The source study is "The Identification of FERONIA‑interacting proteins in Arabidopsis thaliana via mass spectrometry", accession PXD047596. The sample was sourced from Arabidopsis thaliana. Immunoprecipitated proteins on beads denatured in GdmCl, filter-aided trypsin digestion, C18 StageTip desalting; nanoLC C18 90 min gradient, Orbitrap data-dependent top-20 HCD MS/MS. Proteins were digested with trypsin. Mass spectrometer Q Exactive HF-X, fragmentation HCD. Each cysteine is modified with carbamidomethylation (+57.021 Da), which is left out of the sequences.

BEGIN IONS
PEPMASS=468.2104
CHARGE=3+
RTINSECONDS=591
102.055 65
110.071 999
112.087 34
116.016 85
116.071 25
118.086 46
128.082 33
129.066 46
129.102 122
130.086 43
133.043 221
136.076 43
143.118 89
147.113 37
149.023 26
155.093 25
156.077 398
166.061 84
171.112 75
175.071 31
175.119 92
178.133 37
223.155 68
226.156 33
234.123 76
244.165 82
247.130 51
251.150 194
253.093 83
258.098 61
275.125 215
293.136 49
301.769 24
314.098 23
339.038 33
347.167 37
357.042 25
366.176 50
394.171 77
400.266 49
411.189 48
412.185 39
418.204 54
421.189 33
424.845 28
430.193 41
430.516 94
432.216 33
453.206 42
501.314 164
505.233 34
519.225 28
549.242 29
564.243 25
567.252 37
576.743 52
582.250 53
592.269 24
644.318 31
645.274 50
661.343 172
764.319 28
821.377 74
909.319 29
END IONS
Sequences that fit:
1) LHDSECCTRPK [99%]
Formula: C55H91N19O20S2
Monoisotopic mass: 1401.6129 Da
Fragment ions:
102.055 → immonium E
110.071 → immonium H
112.087 → immonium R-NH3
129.102 → y_1-H2O
130.086 → y_1-NH3
133.043 → immonium C(cam)
147.113 → y_1
223.155 → a_2
226.156 → y_2-H2O
244.165 → y_2
251.150 → b_2
253.093 → HD internal
366.176 → b_3
400.266 → y_3
411.189 → y_6++
430.516 → y_10+++
453.206 → b_4
501.314 → y_4
519.225 → y_8++
564.243 → b_5-H2O
576.743 → y_9++
582.250 → b_5
644.318 → y_5-NH3
645.274 → y_10++
661.343 → y_5
821.377 → y_6